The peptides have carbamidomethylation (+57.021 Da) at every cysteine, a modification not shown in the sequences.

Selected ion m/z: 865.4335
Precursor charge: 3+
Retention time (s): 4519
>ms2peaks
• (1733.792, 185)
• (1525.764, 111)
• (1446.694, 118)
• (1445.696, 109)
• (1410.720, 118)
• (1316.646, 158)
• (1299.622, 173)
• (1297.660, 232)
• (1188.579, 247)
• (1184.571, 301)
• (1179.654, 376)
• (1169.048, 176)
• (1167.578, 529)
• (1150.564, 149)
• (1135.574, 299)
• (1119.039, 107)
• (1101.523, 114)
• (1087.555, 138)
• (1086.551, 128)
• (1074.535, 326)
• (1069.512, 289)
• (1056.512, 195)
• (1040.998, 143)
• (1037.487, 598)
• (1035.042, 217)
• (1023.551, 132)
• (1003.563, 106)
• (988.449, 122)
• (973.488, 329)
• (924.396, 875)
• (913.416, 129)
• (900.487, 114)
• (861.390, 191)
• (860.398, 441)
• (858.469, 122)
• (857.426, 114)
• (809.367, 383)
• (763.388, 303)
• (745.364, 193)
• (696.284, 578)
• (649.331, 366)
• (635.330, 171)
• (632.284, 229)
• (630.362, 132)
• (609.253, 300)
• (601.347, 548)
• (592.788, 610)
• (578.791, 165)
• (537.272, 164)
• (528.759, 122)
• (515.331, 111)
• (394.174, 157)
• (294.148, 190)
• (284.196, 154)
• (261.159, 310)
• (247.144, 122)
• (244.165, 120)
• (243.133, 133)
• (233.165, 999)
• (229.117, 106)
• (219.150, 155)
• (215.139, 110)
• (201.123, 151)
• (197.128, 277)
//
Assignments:
294.148: y2
609.253: y5
696.284: y6
809.367: y7
924.396: y8
1037.487: y9
1150.564: y10
1733.792: y15
1040.998: y18++
1069.512: y19++
1119.039: y20++
1167.578: y21++
261.159: b2
1316.646: b12
1086.551: b20++
632.284: y6-CH4SO
860.398: y8-CH4SO
973.488: y9-CH4SO
1135.574: y21-CH4SO++
1299.622: b12-NH3
233.165: a2
601.347: internal PVGPLH
Plausible peptides:
1. FLPVGPLHPENDQLIDISGEEM[+15.9949]K, probability 99%
Modifications: oxidation on M22 | Chemical formula: C115H180N28O38S | Theoretical neutral mass: 2593.2734 Da | Matched intensity: 51% | Bonds covered: 14 of 22 | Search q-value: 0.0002 | Observed mass: 2593.279 Da | Order taken from the database: F1-L2, P6-H8, P9-D12, G19-E20, M22-K23

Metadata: Digestion protease: trypsin. Spectra were recorded on Q Exactive HF-X using HCD fragmentation.